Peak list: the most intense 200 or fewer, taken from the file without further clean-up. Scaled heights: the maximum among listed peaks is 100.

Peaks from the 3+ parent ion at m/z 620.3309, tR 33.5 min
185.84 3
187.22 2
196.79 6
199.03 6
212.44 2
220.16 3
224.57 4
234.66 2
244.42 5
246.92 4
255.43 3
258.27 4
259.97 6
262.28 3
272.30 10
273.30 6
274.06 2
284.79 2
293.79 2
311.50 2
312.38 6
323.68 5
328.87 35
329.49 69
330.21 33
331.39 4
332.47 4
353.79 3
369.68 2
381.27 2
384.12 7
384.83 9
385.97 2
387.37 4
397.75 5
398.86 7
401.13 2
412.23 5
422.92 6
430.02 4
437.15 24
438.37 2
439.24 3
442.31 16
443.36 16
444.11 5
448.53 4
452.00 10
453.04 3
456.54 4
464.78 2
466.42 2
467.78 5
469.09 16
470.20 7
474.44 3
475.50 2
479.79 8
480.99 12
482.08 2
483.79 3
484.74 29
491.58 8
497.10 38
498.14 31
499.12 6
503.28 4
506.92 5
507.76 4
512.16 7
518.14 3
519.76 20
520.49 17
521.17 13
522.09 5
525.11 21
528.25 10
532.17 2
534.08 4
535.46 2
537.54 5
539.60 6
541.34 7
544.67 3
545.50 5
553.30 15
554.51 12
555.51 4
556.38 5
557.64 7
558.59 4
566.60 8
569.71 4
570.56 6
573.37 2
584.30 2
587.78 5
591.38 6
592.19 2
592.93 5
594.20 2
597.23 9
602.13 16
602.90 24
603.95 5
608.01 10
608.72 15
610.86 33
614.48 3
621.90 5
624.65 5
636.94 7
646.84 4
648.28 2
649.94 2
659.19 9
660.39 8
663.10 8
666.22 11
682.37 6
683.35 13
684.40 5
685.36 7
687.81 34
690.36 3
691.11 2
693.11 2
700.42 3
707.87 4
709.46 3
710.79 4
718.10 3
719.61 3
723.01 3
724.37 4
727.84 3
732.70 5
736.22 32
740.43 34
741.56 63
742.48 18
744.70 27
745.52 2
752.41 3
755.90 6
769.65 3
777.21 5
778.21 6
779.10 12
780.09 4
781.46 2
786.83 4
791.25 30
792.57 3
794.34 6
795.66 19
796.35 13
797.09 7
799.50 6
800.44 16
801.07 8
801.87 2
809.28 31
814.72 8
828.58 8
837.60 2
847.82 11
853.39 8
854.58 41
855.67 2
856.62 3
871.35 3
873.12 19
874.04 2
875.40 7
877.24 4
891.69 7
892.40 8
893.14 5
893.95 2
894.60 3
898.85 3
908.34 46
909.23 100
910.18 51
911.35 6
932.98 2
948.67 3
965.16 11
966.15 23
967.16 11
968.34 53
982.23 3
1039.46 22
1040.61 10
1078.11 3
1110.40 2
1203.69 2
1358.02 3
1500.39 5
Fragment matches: 968.34 y8, 497.10 y13³⁺, 687.81 y12²⁺, 809.28 y14²⁺, 484.74 y8²⁺, 744.70 y13²⁺, 437.15 b8-H2O²⁺, 602.90 y10²⁺ or b11-H2O²⁺, 800.44 y6 or b14²⁺, 553.30 y9²⁺, 659.19 y11²⁺, 853.39 y7-H2O
Call: QIENGLVHPAYDYVLK (confidence 0.98)
Mods: none
Formula: C86H131N21O25
Matched intensity: 16%
Bonds covered: 6 of 15
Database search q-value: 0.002
Order not fixed by the main ion series: Q1-I2, L6-V7, P9-K16

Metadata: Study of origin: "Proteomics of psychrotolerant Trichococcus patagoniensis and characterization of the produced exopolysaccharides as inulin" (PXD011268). Sampled organism(s): Trichococcus patagoniensis. The sample: strain: DSM 18806T; material: cells; treatment: growth at 30 °C; extract: French press lysate, in-gel tryptic digest; fraction: gel slice c. Cleaved with trypsin. Measured on LTQ Orbitrap (CID). MS2 resolution: low (0.5 m/z tolerance).